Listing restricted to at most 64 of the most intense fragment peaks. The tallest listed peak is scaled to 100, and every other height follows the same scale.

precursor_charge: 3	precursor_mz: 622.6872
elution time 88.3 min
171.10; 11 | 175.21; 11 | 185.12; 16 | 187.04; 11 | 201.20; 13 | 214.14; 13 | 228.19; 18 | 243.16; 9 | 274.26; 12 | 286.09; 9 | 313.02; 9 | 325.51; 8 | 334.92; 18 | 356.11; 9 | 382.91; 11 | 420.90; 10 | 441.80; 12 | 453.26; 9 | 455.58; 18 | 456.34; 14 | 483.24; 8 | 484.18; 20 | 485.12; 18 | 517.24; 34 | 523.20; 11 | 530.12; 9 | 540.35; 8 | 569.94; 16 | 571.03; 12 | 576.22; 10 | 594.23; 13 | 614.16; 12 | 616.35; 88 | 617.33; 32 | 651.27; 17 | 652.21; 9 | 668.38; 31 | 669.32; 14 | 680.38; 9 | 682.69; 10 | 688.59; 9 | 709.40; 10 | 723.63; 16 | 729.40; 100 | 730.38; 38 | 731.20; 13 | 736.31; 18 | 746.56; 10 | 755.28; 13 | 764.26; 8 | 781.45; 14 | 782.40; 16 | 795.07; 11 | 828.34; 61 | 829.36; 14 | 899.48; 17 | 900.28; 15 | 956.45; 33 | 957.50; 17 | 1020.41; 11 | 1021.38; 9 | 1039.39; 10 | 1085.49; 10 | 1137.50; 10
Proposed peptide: QIAINAGLEGAVIVENVR (0.99)
Chemical formula: C81H140N24O26 | Explained intensity: 54% | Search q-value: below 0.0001 | From protein: Chaperonin GroEL (groEL, D6GT67) | Organism: Filifactor alocis | Residues whose order the peaks leave open: Q1-N5, A6-G7, E15-N16
Matched peaks: y1 at 175.21, y2 at 274.26, y4 at 517.24, y5 at 616.35, y6 at 729.40, y7 at 828.34, y8 at 899.48, y9 at 956.45, y10 at 1085.49, b5 at 540.35, b7 at 668.38, b8 at 781.45, b10^2 at 484.18, b12 at 1137.50, b7-NH3 at 651.27, a2 at 214.14, y5 M+1 at 617.33, b7 M+1 at 669.32, y6 M+1 at 730.38, y7 M+1 at 829.36, y9 M+1 at 957.50

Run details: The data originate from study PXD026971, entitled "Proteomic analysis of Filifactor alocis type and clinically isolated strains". The sample was taken from Filifactor alocis. Plate-grown cells (FAA, anaerobic, 3 days) suspended in PBS, digested with PreOmics iST kit; nano-LC C18 (EASY-Spray) 110 min gradient, Orbitrap Fusion DDA, HCD ion trap MS/MS; pooled reference sample for Progenesis label-free quantification. Sample details: material: cells; medium: fastidious anaerobe agar; time: 3 days; extract: tryptic digest (PreOmics iST). Proteolysis was carried out with trypsin. MS/MS on Orbitrap Fusion, fragmentation by HCD. Fragments were measured at unit resolution, so match them within 0.5 m/z.